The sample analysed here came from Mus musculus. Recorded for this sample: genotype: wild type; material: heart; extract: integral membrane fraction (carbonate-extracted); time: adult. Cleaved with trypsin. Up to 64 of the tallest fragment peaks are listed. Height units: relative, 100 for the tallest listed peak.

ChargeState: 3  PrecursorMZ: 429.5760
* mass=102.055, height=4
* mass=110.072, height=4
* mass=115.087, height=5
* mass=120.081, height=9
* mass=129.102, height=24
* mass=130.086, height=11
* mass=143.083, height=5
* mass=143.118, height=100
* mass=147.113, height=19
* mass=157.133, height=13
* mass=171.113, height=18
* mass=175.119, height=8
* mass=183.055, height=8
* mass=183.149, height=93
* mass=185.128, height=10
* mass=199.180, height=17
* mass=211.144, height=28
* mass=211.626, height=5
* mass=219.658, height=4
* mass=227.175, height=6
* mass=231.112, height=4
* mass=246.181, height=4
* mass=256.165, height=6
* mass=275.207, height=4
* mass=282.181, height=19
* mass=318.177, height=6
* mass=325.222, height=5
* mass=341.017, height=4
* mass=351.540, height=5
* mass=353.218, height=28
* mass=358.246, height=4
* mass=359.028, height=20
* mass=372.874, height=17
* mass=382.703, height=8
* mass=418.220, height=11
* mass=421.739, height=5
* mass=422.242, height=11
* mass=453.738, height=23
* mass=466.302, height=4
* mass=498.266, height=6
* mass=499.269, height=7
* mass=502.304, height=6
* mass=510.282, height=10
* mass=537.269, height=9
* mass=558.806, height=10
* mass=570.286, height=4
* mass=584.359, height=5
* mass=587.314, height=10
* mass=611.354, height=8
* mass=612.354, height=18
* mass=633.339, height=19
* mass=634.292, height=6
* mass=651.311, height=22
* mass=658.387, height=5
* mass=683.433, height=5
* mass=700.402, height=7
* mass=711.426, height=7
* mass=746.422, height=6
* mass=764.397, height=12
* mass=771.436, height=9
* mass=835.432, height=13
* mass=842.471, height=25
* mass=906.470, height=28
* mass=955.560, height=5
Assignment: GLPIAAINDM[Oxidation]KK
ID confidence: almost certain
Alternative assignments: none in contention
Modifications: oxidation on M10
Matched intensity: 57%
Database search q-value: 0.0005
Protein match: Mitochondrial pyruvate carrier 1 (Mpc1, P63030)
Residues: 35-46
Protein's organism: Mus musculus
Measured neutral mass: 1285.706 Da
Specificity: one end was not made by the enzyme
Stretches of unproven order: G1-L2
Interpreted peaks: 147.113 -> y1 | 275.207 -> y2 | 422.242 -> y3 | 211.626 -> y3++ | 537.269 -> y4 | 651.311 -> y5 | 764.397 -> y6 | 382.703 -> y6++ | 835.432 -> y7 | 418.220 -> y7++ | 906.470 -> y8 | 453.738 -> y8++ | 510.282 -> y9++ | 558.806 -> y10++ | 372.874 -> y10+++ | 171.113 -> b2 | 129.102 -> y1-H2O | 130.086 -> y1-NH3 | 358.246 -> y3-CH4SO | 587.314 -> y5-CH4SO | 634.292 -> y5-NH3 | 700.402 -> y6-CH4SO | 771.436 -> y7-CH4SO | 842.471 -> y8-CH4SO | 421.739 -> y8-CH4SO++ | 955.560 -> y9-CH4SO | 143.118 -> a2 | 256.165 -> internal IAA | 282.181 -> internal PIA | 353.218 -> internal PIAA | 466.302 -> internal PIAAI